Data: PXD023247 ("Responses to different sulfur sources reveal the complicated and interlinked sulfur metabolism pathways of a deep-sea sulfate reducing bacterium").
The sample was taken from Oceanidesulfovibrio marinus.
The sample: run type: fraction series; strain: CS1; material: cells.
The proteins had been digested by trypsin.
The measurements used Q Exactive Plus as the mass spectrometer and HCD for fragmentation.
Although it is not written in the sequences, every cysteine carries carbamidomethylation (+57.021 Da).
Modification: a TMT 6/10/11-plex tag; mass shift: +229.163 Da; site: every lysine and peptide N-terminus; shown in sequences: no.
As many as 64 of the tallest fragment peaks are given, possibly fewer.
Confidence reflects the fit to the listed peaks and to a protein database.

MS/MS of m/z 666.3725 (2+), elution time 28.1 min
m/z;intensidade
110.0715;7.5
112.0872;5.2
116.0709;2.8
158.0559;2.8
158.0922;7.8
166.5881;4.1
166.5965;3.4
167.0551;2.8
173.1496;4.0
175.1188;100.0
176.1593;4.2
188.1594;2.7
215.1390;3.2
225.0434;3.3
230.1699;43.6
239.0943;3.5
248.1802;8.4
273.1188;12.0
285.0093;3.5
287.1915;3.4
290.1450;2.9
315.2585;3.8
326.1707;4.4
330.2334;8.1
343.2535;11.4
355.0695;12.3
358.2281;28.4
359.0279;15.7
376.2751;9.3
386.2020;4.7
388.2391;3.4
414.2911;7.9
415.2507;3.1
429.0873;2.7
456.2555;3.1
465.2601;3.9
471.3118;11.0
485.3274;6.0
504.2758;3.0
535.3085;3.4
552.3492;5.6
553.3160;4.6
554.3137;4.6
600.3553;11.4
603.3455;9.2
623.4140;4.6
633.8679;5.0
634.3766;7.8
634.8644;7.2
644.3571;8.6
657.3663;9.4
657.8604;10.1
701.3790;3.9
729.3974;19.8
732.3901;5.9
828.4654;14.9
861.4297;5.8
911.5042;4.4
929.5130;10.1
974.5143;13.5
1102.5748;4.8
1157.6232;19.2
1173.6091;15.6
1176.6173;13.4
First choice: QLEEVTLDR
How sure: 0.99
Formula: C54[13C]4H99N14[15N]O20; Calculated mass: 1330.7295 Da; Explained intensity: 61%; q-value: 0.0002; Measured neutral mass: 1330.730 Da; Stretches of unproven order: none
Peaks accounted for:
175.1188  y1 +R
290.1450  y2 +D
504.2758  y4 +TL
603.3455  y5 +V
732.3901  y6 +E
861.4297  y7 +E
974.5143  y8 +L
358.2281  b1 +Q
471.3118  b2 +L
600.3553  b3 +E
729.3974  b4 +E
828.4654  b5 +V
929.5130  b6 +T
1157.6232  b8 +LD
158.0922  y1-NH3
273.1188  y2-NH3
386.2020  y3-NH3
911.5042  b6-H2O
330.2334  a1
657.3663  parent-H2O++
657.8604  parent-NH3++
215.1390  int TL
112.0872  imm R-NH3
230.1699  intact tag